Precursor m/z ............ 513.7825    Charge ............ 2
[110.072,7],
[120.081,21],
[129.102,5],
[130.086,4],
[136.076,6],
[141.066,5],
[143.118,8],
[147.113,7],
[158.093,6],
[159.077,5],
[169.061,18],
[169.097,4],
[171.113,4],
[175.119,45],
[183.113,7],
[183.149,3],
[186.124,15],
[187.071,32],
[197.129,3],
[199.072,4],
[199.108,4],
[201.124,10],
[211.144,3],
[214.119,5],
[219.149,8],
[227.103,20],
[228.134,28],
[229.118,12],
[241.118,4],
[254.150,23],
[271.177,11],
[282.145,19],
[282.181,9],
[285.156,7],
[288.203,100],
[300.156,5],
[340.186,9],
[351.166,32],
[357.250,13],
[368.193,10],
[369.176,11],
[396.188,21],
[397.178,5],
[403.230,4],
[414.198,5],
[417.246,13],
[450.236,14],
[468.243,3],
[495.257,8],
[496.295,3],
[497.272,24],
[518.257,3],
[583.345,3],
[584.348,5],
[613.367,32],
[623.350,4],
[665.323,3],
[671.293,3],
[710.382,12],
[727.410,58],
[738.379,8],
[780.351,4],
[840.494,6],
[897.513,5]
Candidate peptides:
#1 EGLNVPEIR (prob. 99%)
Formula: C44H75N13O15
Monoisotopic mass: 1025.5506 Da
Explained intensity: 66%
Cleavages seen: 7 of 8
Neutral mass: 1025.550 Da
Stretches of unproven order: V5-P6
Identified fragments: 175.119: y1, 288.203: y2, 417.246: y3, 613.367: y5, 727.410: y6, 840.494: y7, 897.513: y8, 187.071: b2, 300.156: b3, 414.198: b4, 158.093: y1-NH3, 271.177: y2-NH3, 497.272: y4-NH3, 710.382: y6-NH3, 169.061: b2-H2O, 282.145: b3-H2O, 396.188: b4-H2O, 495.257: b5-H2O, 159.077: a2, 143.118: internal GL-CO, 171.113: internal GL, 186.124: internal NV-CO, 197.129: internal VP, 199.108: internal PE-CO, 214.119: internal NV, 227.103: internal PE, 228.134: internal LN, 285.156: internal GLN, 340.186: internal PEI

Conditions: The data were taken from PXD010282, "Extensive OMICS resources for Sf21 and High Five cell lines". Species listed for the study: Spodoptera frugiperda and Trichoplusia ni. Sample conditions: strain: Sf21; material: cells; extract: tryptic peptides, high pH reversed-phase prefractionated; method: MaxQuant Andromeda peak list, HCD FTMS. The digest was prepared with trypsin. Note that fragments of known charge are reported as if singly charged.